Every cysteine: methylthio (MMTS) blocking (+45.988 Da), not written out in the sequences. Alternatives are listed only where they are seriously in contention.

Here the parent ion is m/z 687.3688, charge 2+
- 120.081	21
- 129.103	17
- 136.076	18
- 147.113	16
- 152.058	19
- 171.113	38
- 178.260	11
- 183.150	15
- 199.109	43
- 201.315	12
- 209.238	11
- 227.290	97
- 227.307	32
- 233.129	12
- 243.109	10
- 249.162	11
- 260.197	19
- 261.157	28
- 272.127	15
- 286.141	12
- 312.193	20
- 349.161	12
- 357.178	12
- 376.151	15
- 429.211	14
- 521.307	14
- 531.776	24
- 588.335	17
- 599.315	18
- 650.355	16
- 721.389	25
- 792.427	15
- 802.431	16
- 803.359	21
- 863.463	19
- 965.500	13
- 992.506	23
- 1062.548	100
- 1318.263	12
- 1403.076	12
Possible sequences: {"TPIPYDVVNDLK": 0.99}
Modifications: none | Chemical formula: C63H100N14O20 | Calculated mass: 1372.7238 Da | Intensity explained: 41% | Bond coverage: 7 of 11 | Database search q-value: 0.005 | Measured neutral mass: 1372.723 Da | Cleavage: one end was not made by the enzyme
Labelled peaks: 129.10 (y1-H2O), 136.08 (imm. Y), 147.11 (y1), 171.11 (a2), 199.11 (b2), 260.20 (y2), 312.19 (b3), 376.15 (internal PYD), 531.78 (y9++), 588.34 (y5), 802.43 (y7), 965.50 (y8), 1062.55 (y9)

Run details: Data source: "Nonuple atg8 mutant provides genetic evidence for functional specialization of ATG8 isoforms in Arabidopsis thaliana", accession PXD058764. Origin (species): Arabidopsis thaliana. The sample: strain: Col-0; material: seedlings, 7-day-old; extract: streptavidin pull-down of biotinylated proteins, on-bead trypsin digest. The digest was prepared with trypsin. Fragmentation: HCD; instrument: Orbitrap Exploris 480.